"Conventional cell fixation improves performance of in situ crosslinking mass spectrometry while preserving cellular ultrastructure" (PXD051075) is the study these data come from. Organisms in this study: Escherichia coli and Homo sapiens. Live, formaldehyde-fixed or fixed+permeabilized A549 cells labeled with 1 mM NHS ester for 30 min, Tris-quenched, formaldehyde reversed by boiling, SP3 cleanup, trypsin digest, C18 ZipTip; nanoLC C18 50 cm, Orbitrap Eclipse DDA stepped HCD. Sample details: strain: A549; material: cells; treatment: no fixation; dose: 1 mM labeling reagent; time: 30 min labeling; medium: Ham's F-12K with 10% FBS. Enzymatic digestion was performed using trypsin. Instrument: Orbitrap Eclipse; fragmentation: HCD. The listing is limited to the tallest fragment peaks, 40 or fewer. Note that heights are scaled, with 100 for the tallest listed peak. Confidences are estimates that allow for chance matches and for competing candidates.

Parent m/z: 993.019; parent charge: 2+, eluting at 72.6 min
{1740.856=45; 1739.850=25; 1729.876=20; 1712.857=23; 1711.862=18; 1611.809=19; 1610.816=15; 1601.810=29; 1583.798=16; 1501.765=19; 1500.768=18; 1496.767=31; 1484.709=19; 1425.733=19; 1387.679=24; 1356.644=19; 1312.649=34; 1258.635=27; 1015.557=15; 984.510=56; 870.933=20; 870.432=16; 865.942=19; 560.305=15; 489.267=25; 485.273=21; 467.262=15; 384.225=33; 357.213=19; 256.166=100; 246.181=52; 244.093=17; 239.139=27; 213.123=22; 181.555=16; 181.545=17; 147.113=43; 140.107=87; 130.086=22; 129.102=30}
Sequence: AK(+56.03)QTLENERGELANEVK - 90%
Molecular formula: C83H141N25O31; Share of listed intensity explained: 82%; Bonds covered: 12 of 16; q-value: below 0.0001; Protein match: Myosin-9 (MYH9, P35579); Species: Homo sapiens; Precursor neutral mass: 1984.023 Da; Residues whose order the peaks leave open: A1-K2, N7-E8, R9-E11
Peak labels:
y1-H2O	129.102
y1-NH3	130.086
y1	147.113
b2-NH3	239.139
EN internal	244.093
y2	246.181
b2	256.166
y3-H2O	357.213
b3	384.225
b4-H2O	467.262
b4	485.273
y4	489.267
y5	560.305
b15^2+	870.432
b15^2+ isotope	870.933
parent-NH3^2+	984.510
y9	1015.557
y11	1258.635
b11	1312.649
y12	1387.679
b12	1425.733
b13	1496.767
y13	1500.768
y13 isotope	1501.765
y14-H2O	1583.798
y14	1601.810
b14	1610.816
b14 isotope	1611.809
y15-H2O	1711.862
y15-NH3	1712.857
y15	1729.876
b15	1739.850
b15 isotope	1740.856